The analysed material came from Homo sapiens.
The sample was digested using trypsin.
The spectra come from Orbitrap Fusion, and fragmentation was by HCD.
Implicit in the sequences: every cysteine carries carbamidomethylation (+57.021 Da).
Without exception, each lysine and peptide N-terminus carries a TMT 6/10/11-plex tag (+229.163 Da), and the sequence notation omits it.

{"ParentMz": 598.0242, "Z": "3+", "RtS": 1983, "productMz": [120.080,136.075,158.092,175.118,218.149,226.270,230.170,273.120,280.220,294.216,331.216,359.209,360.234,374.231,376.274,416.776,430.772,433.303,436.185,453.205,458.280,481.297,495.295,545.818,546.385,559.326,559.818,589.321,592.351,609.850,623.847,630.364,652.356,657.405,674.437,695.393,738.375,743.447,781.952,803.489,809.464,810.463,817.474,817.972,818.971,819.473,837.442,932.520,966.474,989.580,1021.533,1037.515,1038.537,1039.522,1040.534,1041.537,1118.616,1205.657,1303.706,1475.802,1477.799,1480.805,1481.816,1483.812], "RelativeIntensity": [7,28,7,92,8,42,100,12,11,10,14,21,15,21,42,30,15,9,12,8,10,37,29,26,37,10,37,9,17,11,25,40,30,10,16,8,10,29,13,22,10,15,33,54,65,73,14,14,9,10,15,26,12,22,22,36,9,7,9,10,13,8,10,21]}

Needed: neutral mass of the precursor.
1791.051 Da, i.e. (m/z − 1.00728) × 3.

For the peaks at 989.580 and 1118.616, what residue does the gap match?
Gap of 129.036 observed, consistent with residue mass 129.043 for glutamate (E).

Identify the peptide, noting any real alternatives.
KCLEEQGLK
Match probability: 99%

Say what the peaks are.
y1 376.27
y3 546.39
y4 674.44
y5 803.49
y6 932.52
b1++ 294.22
b2++ 374.23
b3++ 430.77
b4 989.58
b4++ 495.30
b5 1118.62
b5++ 559.82
b6++ 623.85
b7 1303.71
b7++ 652.36
y4-NH3 657.41
prec-NH3+++ 592.35
intact tag 230.17

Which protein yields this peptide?
CTP synthase 1 (CTPS1, P17812), residues 490 to 498.

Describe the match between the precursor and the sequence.
The deviation from the calculated m/z of 598.0250 is -1.4 ppm.

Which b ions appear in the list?
b1, b2, b3, b4, b5, b6 and b7.

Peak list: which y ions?
y1, y3, y4, y5 and y6.